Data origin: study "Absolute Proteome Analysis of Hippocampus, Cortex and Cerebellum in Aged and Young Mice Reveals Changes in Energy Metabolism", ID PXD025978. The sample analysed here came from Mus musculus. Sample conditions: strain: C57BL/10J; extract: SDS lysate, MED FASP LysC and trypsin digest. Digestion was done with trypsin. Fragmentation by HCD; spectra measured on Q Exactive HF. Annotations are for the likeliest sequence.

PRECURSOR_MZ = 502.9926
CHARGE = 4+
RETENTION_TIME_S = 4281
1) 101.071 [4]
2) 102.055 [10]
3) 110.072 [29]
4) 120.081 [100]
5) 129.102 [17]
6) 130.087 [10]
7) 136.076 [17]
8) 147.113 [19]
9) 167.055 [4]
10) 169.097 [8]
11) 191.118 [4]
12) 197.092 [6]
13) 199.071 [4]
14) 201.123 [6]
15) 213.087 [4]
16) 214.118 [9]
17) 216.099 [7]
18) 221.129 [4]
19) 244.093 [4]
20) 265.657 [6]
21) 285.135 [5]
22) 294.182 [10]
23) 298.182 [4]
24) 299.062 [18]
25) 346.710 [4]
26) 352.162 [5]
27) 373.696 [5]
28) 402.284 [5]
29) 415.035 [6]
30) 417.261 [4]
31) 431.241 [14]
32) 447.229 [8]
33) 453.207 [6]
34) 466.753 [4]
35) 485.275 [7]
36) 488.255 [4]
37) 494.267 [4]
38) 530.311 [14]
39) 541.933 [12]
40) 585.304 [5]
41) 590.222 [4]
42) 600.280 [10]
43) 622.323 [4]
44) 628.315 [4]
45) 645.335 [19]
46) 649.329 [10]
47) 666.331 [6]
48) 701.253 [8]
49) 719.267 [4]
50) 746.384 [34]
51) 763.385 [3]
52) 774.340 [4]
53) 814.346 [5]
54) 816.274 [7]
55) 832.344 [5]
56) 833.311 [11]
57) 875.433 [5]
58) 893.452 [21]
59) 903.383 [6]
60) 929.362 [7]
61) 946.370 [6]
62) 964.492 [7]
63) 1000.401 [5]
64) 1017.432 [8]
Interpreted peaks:
147.113 → y1
294.182 → y2
431.241 → y3
530.311 → y4
265.657 → y4++
645.335 → y5
746.384 → y6
373.696 → y6++
893.452 → y7
447.229 → y7++
964.492 → y8
214.118 → b2
129.102 → y1-H2O
130.087 → y1-NH3
628.315 → y5-NH3
875.433 → y7-H2O
197.092 → b2-NH3
216.099 → NE-CO internal
244.093 → NE internal
285.135 → HF internal
352.162 → DVH internal
453.207 → TDVH internal
102.055 → immonium E
110.072 → immonium H
120.081 → immonium F
136.076 → immonium Y
Interpretation: VNESSHYDLAFTDVHFK
Confidence: very high, 99%